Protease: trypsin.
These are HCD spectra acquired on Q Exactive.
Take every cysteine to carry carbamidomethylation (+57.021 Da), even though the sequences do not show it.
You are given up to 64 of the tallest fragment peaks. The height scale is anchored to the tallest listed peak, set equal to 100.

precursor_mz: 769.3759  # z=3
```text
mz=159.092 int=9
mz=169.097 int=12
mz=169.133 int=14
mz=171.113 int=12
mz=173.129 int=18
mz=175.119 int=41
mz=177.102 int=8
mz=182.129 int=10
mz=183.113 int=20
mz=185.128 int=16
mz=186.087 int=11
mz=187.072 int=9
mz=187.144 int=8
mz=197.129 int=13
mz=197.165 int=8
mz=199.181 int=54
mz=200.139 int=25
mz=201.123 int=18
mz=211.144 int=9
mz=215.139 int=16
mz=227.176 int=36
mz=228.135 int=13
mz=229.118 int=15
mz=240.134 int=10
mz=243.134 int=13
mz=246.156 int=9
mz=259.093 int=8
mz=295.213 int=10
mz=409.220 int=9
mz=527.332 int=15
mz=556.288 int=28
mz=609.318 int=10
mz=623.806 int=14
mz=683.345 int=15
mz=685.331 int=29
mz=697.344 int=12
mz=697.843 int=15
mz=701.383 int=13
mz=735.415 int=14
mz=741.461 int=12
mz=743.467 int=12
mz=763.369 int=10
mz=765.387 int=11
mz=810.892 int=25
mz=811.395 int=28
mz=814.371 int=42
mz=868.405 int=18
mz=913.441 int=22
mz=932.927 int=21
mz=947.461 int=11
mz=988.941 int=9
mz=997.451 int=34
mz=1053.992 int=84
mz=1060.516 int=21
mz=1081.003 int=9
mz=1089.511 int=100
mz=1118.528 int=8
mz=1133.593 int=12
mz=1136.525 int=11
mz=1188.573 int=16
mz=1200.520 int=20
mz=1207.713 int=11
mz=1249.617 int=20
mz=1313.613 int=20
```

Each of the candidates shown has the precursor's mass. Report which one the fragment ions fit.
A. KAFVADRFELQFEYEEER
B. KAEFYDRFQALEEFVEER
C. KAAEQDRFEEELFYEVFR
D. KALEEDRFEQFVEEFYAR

(D)

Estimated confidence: 99%
What each peak is: 1089.511 -> y17++ | 1053.992 -> y16++ | 814.371 -> y6+ | 175.119 -> y1+ | 997.451 -> y15++ | 685.331 -> y5+ | 811.395 -> b13++ | 556.288 -> y4+ | 200.139 -> b2+ | 810.892 -> y12++ | 913.441 -> y7+ | 1060.516 -> y8+ | 932.927 -> y14++ | 183.113 -> b2-NH3+ | 201.123 -> internal VE-CO | 868.405 -> y13++ | 185.128 -> internal AL | 215.139 -> internal LE-CO | 1188.573 -> y9+ | 229.118 -> internal VE | 697.843 -> b11++ 13C | 623.806 -> b10++ | 243.134 -> internal LE | 697.344 -> b11++ | 295.213 -> b3-H2O+ | 182.129 -> b2-H2O+ | 763.369 -> prec-H2O+++ | 246.156 -> y2+ | 409.220 -> y3+ | 1081.003 -> y17-NH3++ | 988.941 -> y15-NH3++ | 259.093 -> internal EE